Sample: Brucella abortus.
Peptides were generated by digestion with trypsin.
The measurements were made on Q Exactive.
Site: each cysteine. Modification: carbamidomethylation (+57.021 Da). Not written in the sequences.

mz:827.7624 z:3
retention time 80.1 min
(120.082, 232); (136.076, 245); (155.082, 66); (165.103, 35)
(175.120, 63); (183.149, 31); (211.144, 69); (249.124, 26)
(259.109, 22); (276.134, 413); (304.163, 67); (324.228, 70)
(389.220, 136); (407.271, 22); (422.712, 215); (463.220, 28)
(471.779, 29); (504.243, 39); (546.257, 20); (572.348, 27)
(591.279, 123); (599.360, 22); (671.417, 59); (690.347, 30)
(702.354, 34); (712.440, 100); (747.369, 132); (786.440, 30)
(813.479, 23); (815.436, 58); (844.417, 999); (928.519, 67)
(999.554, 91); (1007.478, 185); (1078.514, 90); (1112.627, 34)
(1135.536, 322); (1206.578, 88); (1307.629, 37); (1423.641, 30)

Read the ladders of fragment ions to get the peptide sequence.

At charge 3+, a precursor m/z of 827.7624 gives a neutral mass of 2480.265 Da.

y ions, from the C-terminus, starting at water plus a proton (19.018):
y1 175.120: +156.102 = R
y2 304.163: +129.043 = E
y4 504.243: +200.080 = a gap that may be A + E (this step gives no order)
y5 591.279: +87.036 = S
y6 690.347: +99.068 = V
y7 747.369: +57.022 = G
y8 844.417: +97.048 = P
y9 1007.478: +163.061 = Y
y10 1078.514: +71.036 = A
y11 1135.536: +57.022 = G
y12 1206.578: +71.042 = A
y13 1307.629: +101.051 = T
Step from the final y ion to the whole peptide (MH+): 1173.64 = an unassigned stretch

b fragments, read from the N-terminus, starting with one proton (1.007):
b2 276.134: +275.127 = a gap that may be F + Q, or K + M(+15.99) (this step gives no order)
b3 389.220: +113.086 = L/I
b5 599.360: +210.140 = a gap that may be L/I + P (this step gives no order)
b6 712.440: +113.080 = L/I
b7 813.479: +101.039 = T

Between the cleavages of b 813.479 and y 1307.629, by the precursor mass: 361.17 = an unassigned stretch

Putting the steps together: {275.127}L{210.140}LT{361.17}TAGAYPGVS{200.080}ER. This is not a full sequence. Any L could be I.

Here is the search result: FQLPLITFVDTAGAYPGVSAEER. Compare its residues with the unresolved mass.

FQ weighs 275.127, for the gap of 275.127.
PL weighs 210.137, for the gap of 210.140.
FVD weighs 361.164, for the gap of 361.17.
AE weighs 200.080, for the gap of 200.080.
Peptide mass: 2480.259 Da (calculated).

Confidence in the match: very strong
Interpreted peaks: 120.082 immonium F, 136.076 immonium Y, 155.082 int. PG, 175.120 y1, 183.149 int. LP-CO, 211.144 int. LP, 249.124 int. TF, 259.109 b2-NH3, 276.134 b2, 304.163 y2, 324.228 int. LPL, 389.220 b3, 422.712 y8²⁺, 463.220 int. TFVD, 504.243 y4, 572.348 int. PLITF, 591.279 y5, 599.360 b5, 671.417 int. PLITFV, 690.347 y6, 712.440 b6, 747.369 y7, 813.479 b7, 844.417 y8, 1007.478 y9, 1078.514 y10, 1135.536 y11, 1206.578 y12, 1307.629 y13